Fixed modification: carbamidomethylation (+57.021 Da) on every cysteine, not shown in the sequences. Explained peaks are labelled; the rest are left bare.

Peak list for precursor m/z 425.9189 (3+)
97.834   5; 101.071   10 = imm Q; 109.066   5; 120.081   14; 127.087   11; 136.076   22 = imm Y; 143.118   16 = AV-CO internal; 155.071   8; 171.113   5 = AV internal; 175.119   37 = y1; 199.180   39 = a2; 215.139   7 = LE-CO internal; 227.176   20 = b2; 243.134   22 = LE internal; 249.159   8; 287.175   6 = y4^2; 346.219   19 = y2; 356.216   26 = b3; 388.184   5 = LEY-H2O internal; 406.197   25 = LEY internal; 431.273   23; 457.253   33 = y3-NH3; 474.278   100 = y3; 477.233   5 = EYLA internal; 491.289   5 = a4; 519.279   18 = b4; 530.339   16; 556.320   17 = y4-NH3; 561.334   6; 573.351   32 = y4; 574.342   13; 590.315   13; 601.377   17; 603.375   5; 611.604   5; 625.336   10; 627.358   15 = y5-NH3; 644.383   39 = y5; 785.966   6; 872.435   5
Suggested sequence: ILEYLAVQK[Carbamyl]R
Confidence: fairly confident
Mods: carbamylation on K9
Molecular formula: C58H98N16O16
Matched intensity: 75%
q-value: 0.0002

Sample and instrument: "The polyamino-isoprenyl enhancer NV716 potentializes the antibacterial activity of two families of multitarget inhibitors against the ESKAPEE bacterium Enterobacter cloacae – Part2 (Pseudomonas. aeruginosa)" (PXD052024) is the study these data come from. Taxonomy: Pseudomonas aeruginosa BWHPSA046. Target proteins of the cyclophostin/cyclipostin analog inhibitor probe CyC32yne were captured from a total lysate of Pseudomonas aeruginosa PAO1 by click-chemistry activity-based protein profiling. Probe-treated lysate was compared with a DMSO control lysate by label-free proteomics. Sample details: strain: PAO1; material: total cell lysate; extract: streptavidin enrichment of desthiobiotin-clicked proteins. Digestion protease: trypsin. Measured on Q Exactive Plus. Processing: isotope clusters collapsed and converted to charge 1; other peaks left as measured.